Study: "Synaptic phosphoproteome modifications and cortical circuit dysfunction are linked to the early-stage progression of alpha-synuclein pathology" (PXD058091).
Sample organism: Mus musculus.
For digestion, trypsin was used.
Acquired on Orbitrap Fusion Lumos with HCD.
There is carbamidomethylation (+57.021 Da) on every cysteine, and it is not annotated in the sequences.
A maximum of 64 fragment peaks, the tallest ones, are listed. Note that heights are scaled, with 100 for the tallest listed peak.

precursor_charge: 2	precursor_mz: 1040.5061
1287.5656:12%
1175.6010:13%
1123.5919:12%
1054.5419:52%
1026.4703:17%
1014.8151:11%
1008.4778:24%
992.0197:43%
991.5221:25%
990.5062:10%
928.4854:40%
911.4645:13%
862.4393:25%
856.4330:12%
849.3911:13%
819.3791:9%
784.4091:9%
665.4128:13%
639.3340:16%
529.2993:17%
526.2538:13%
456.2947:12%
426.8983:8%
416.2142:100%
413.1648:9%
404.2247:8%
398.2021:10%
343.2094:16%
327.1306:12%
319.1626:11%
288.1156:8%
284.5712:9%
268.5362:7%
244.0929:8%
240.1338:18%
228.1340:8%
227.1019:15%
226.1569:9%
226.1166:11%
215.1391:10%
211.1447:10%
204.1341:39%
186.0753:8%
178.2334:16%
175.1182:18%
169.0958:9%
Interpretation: KQFS(ph)LENVPEGELLPDGK
Match confidence: probable
Mods: phosphorylation on S4
Elemental formula: C89H143N22O33P
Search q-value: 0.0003
Protein: NEDD4-binding protein 1 (N4bp1, Q6A037)
Taxon: Mus musculus
Neutral mass: 2078.998 Da
Order not fixed by the main ion series: K1-F3, S4-V8, P9-L13, G17-K18
Fragment ions: 204.1341 = y2, 211.1447 = int. LP, 227.1019 = int. PE, 240.1338 = b2-NH3, 244.0929 = int. EN, 319.1626 = y3, 398.2021 = y4-H2O, 404.2247 = b3, 413.1648 = int. PEGE, 416.2142 = y4, 526.2538 = int. PEGEL, 529.2993 = y5, 639.3340 = int. PEGELL, 928.4854 = b8-H3PO4, 991.5221 = p-H3PO4²⁺, 992.0197 = p-H3PO4²⁺ 13C, 1026.4703 = b8, 1054.5419 = y10